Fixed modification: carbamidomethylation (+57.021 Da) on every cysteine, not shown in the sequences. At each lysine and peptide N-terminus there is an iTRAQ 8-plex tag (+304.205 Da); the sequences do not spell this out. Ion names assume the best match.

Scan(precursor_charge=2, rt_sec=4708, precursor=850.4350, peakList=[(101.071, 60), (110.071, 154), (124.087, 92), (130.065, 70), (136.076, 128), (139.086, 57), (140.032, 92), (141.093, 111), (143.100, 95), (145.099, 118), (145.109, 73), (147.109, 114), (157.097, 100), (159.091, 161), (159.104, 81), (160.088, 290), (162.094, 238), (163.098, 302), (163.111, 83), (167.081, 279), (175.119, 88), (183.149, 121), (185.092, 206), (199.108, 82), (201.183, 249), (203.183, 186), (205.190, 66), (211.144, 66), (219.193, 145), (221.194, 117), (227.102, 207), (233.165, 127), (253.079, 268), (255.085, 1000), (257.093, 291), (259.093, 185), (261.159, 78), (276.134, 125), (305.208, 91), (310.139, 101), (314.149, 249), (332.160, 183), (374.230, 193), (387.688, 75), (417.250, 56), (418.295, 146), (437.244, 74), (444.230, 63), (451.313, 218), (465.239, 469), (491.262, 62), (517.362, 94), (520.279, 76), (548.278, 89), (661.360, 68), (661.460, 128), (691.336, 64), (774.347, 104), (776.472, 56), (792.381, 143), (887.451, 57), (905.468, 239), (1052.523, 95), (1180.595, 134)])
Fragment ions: y5 = 520.279, b1 = 465.239, b3 = 691.336, b4 = 792.381, b5 = 905.468, b6 = 1052.523, b7 = 1180.595, b5-H2O = 887.451, a1 = 437.244, imm Q = 101.071
Interpretation: CPETLFQPSFIG (very likely)
Mass error: -2.3 ppm | Explained intensity: 15% | Observed mass: 1698.855 Da | Cleavage: one end was not made by the enzyme | Order not fixed by the main ion series: P2-E3, P8-G12

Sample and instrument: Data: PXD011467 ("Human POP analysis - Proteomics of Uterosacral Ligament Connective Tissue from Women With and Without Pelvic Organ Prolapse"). The sample was obtained from Homo sapiens. Conditions of this sample: material: uterosacral ligament connective tissue. Digestion was done with trypsin. The instrument in this experiment was Q Exactive.